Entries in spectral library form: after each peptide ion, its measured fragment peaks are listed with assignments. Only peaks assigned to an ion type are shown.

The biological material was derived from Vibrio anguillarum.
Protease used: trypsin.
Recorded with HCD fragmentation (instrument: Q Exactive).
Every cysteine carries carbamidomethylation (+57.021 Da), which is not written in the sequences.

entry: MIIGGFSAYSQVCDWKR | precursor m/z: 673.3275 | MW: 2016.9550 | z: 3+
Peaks
(143.118; 10) [internal IG-CO]
(171.113; 11) [internal IG]
(175.119; 18) [y1]
(216.098; 6) [internal SQ]
(217.137; 100) [a2]
(228.134; 10) [internal QV]
(235.108; 4) [internal FS]
(245.132; 27) [b2]
(251.103; 5) [internal YS]
(262.119; 4) [internal GGF]
(489.294; 16) [y3]
(539.760; 4) [y8^2+]
(621.291; 4) [y9^2+]
(700.325; 5) [y11^2+]
(764.351; 10) [y5]
(830.880; 4) [y14^2+]
(831.383; 6) [y14^2+ iso1]
(863.420; 8) [y6]
(887.421; 4) [y15^2+]
(991.479; 5) [y7]
(1078.512; 17) [y8]
(1241.574; 11) [y9]
ID confidence: very strong, 99%

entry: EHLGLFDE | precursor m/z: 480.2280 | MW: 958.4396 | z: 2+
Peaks
(84.045; 44) [E-H2O immonium]
(86.097; 100) [L/I immonium]
(88.040; 34) [D immonium]
(102.055; 52) [a1]
(110.072; 15) [H immonium]
(120.081; 91) [F immonium]
(130.050; 32) [y1-H2O]
(148.061; 61) [y1]
(245.077; 4) [y2-H2O]
(249.099; 16) [b2-H2O]
(263.088; 17) [y2]
(267.109; 7) [b2]
(437.216; 5) [b4]
ID confidence: very strong, 98%

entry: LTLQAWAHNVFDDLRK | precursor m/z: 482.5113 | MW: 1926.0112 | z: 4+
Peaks
(159.092; 33) [W immonium]
(187.144; 100) [a2]
(197.129; 21) [b2-H2O]
(200.103; 7) [internal QA]
(209.103; 16) [internal AH]
(215.139; 27) [b2]
(242.150; 14) [internal LQ]
(252.109; 9) [internal HN]
(258.124; 7) [internal AW]
(416.298; 47) [y3]
(531.326; 13) [y4]
(572.299; 15) [y9^2+]
(607.818; 10) [y10^2+]
(736.375; 8) [y12^2+]
(736.876; 9) [y12^2+ iso1]
(791.893; 8) [y13-NH3^2+]
(792.394; 11) [y13-NH3^2+ iso1]
(793.421; 14) [y6]
(892.491; 8) [y7]
(1006.533; 13) [y8]
ID confidence: very strong, 99%